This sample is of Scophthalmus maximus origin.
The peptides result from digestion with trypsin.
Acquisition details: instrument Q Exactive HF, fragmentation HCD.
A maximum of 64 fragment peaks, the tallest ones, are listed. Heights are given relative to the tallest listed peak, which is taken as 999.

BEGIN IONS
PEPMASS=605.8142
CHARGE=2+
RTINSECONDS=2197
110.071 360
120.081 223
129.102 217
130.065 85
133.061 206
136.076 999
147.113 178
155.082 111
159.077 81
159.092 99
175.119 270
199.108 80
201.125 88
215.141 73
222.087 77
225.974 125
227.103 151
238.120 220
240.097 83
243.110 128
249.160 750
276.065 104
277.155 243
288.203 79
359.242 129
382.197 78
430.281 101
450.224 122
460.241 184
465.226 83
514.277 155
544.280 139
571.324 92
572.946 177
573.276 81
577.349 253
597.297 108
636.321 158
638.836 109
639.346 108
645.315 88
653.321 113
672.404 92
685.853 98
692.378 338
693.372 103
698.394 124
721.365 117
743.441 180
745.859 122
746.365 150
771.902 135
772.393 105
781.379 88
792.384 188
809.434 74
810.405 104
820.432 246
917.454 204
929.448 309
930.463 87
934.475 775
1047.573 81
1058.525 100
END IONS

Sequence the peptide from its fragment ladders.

For the precursor at m/z 605.8142 in charge state 2+, the neutral mass is 1209.614 Da.

Take water plus a proton (19.018) as the start and read the y series from the C-terminus:
y1 175.119: +156.101 = R
y2 288.203: +113.084 = L/I
y3 359.242: +71.039 = A
y4 430.281: +71.039 = A
y5 577.349: +147.068 = F
y6 692.378: +115.029 = D
y7 820.432: +128.054 = Q
y8 934.475: +114.043 = N
y9 1047.573: +113.098 = L/I
Difference between MH+ and the last y ion: 163.05 = Y

The sequence assigned to this spectrum is YLNQDFAALR, and its computed mass is 1209.614 Da. The masses do not tell L from I, so that choice is not read from the ladders.

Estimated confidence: confident, 99%
Fragment ions: 175.12 is y1, 288.20 is y2, 359.24 is y3, 430.28 is y4, 577.35 is y5, 692.38 is y6, 820.43 is y7, 934.48 is y8, 1047.57 is y9, 277.16 is b2, 917.45 is y8-NH3, 249.16 is a2, 597.30 is precursor-NH3²⁺, 243.11 is int(NQ), 120.08 is Imm-F, 136.08 is Imm-Y